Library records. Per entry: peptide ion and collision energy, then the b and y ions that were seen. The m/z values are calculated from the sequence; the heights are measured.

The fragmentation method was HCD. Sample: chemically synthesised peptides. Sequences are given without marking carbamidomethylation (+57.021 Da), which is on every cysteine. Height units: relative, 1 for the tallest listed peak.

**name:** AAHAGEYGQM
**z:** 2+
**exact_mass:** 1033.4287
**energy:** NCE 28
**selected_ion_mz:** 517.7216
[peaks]
143.08, Intensität 0.01 = b(2) / 150.06, Intensität 1.00 = y(1) / 278.12, Intensität 0.12 = y(2) / 280.14, Intensität 0.20 = b(3) / 335.14, Intensität 0.05 = y(3) / 350.66, Intensität 0.06 = b(7)^2
351.18, Intensität 0.18 = b(4) / 379.17, Intensität 0.30 = b(8)^2 / 408.20, Intensität 0.09 = b(5) / 443.20, Intensität 0.16 = b(9)^2 / 498.20, Intensität 0.03 = y(4) / 537.24, Intensität 0.66 = b(6)
700.30, Intensität 0.81 = b(7) / 755.30, Intensität 0.01 = y(7) / 757.33, Intensität 0.64 = b(8) / 885.38, Intensität 0.77 = b(9)

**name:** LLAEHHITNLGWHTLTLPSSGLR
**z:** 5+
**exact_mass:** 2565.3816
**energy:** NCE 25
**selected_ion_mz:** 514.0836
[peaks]
175.12, Intensität 0.04 = y(1) / 216.63, Intensität 0.05 = y(4)^2 / 227.18, Intensität 0.22 = b(2) / 288.20, Intensität 0.04 = y(2) / 298.21, Intensität 0.02 = b(3) / 308.67, Intensität 1.00 = y(6)^2
345.22, Intensität 0.22 = y(3) / 351.19, Intensität 0.02 = b(6)^2 / 365.22, Intensität 0.01 = y(7)^2 / 407.73, Intensität 0.03 = b(7)^2 / 427.26, Intensität 0.01 = b(4) / 432.26, Intensität 0.48 = y(4)
458.26, Intensität 0.03 = b(8)^2 / 508.27, Intensität 0.03 = b(13)^3 / 515.28, Intensität 0.07 = b(9)^2 / 519.29, Intensität 0.57 = y(5) / 541.95, Intensität 0.12 = b(14)^3 / 564.31, Intensität 0.02 = b(5)
571.82, Intensität 0.03 = b(10)^2 / 579.65, Intensität 0.12 = b(15)^3 / 600.33, Intensität 0.05 = b(11)^2 / 613.33, Intensität 0.55 = b(16)^3 / 616.34, Intensität 0.39 = y(6) / 651.02, Intensität 0.06 = b(17)^3
693.37, Intensität 0.01 = b(12)^2 / 701.37, Intensität 0.03 = b(6) / 761.90, Intensität 0.03 = b(13)^2 / 814.46, Intensität 0.01 = b(7) / 868.97, Intensität 0.04 = b(15)^2 / 919.49, Intensität 0.20 = b(16)^2
976.03, Intensität 0.02 = b(17)^2

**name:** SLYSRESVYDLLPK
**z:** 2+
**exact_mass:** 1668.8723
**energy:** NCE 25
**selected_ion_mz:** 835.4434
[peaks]
147.11, Intensität 0.03 = y(1) / 201.12, Intensität 0.14 = b(2) / 244.17, Intensität 1.00 = y(2) / 357.25, Intensität 0.03 = y(3) / 470.33, Intensität 0.20 = y(4) / 600.78, Intensität 0.15 = b(10)^2
657.32, Intensität 0.13 = b(11)^2 / 713.86, Intensität 0.02 = b(12)^2 / 1085.53, Intensität 0.02 = b(9) / 1200.55, Intensität 0.36 = b(10) / 1313.64, Intensität 0.09 = b(11) / 1426.72, Intensität 0.63 = b(12)

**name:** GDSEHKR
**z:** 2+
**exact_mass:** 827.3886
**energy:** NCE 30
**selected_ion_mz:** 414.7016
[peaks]
173.06, Intensität 0.20 = b(2) / 175.12, Intensität 0.51 = y(1) / 260.09, Intensität 0.11 = b(3) / 285.16, Intensität 0.05 = y(4)^2 / 303.21, Intensität 0.35 = y(2) / 328.68, Intensität 1.00 = y(5)^2
386.19, Intensität 0.29 = y(6)^2 / 440.27, Intensität 0.62 = y(3) / 526.19, Intensität 0.10 = b(5) / 569.32, Intensität 0.23 = y(4) / 654.28, Intensität 0.08 = b(6) / 656.35, Intensität 0.41 = y(5)

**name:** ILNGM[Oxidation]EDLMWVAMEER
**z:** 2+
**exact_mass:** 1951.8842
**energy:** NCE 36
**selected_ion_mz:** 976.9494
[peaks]
175.12, Intensität 0.49 = y(1) / 227.18, Intensität 0.24 = b(2) / 304.16, Intensität 0.52 = y(2) / 564.24, Intensität 0.13 = y(4) / 635.28, Intensität 0.63 = y(5) / 734.35, Intensität 0.62 = y(6)
920.41, Intensität 1.00 = y(15)^2 / 920.43, Intensität 1.00 = y(7) / 1051.47, Intensität 0.94 = y(8) / 1164.55, Intensität 0.45 = y(9) / 1279.58, Intensität 0.43 = y(10) / 1408.62, Intensität 0.15 = y(11)

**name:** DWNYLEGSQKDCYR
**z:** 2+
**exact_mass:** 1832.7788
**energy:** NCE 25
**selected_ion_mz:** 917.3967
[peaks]
175.12, Intensität 0.12 = y(1) / 302.11, Intensität 0.31 = b(2) / 338.18, Intensität 0.05 = y(2) / 416.16, Intensität 0.56 = b(3) / 498.21, Intensität 0.39 = y(3) / 507.23, Intensität 0.04 = y(8)^2
571.75, Intensität 0.06 = y(9)^2 / 579.22, Intensität 0.46 = b(4) / 613.24, Intensität 0.19 = y(4) / 628.29, Intensität 0.18 = y(10)^2 / 692.30, Intensität 0.17 = b(5) / 709.82, Intensität 0.36 = y(11)^2
741.33, Intensität 0.18 = y(5) / 766.84, Intensität 0.63 = y(12)^2 / 821.35, Intensität 0.16 = b(6) / 859.88, Intensität 0.87 = y(13)^2 / 869.39, Intensität 0.14 = y(6) / 878.37, Intensität 0.05 = b(7)
956.43, Intensität 0.17 = y(7) / 965.40, Intensität 0.04 = b(8) / 1013.45, Intensität 1.00 = y(8) / 1093.46, Intensität 0.01 = b(9) / 1142.49, Intensität 0.83 = y(9) / 1221.55, Intensität 0.02 = b(10)
1255.57, Intensität 0.57 = y(10) / 1336.58, Intensität 0.18 = b(11) / 1418.64, Intensität 0.20 = y(11) / 1496.61, Intensität 0.02 = b(12) / 1532.68, Intensität 0.10 = y(12) / 1659.67, Intensität 0.02 = b(13)

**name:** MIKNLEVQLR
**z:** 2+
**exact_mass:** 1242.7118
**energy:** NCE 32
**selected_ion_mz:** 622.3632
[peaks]
175.12, Intensität 0.11 = y(1) / 245.13, Intensität 0.13 = b(2) / 288.20, Intensität 0.03 = y(2) / 373.23, Intensität 0.02 = b(3) / 416.26, Intensität 0.08 = y(3) / 487.27, Intensität 0.11 = b(4)
500.30, Intensität 0.80 = y(8)^2 / 515.33, Intensität 0.20 = y(4) / 556.84, Intensität 0.11 = y(9)^2 / 600.35, Intensität 0.06 = b(5) / 644.37, Intensität 0.36 = y(5) / 729.40, Intensität 0.02 = b(6)
757.46, Intensität 0.39 = y(6) / 828.46, Intensität 0.02 = b(7) / 871.50, Intensität 1.00 = y(7) / 999.59, Intensität 0.52 = y(8) / 1112.68, Intensität 0.05 = y(9)

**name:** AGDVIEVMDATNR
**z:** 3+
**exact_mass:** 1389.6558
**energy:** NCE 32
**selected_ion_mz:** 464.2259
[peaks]
129.07, Intensität 0.18 = b(2) / 175.12, Intensität 0.44 = y(1) / 244.09, Intensität 0.75 = b(3) / 289.16, Intensität 0.09 = y(2) / 343.16, Intensität 0.49 = b(4) / 390.21, Intensität 0.23 = y(3)
456.25, Intensität 0.21 = b(5) / 461.25, Intensität 0.60 = y(4) / 468.22, Intensität 0.05 = y(8)^2 / 576.27, Intensität 1.00 = y(5) / 585.29, Intensität 0.46 = b(6) / 806.38, Intensität 0.17 = y(7)
935.43, Intensität 0.13 = y(8)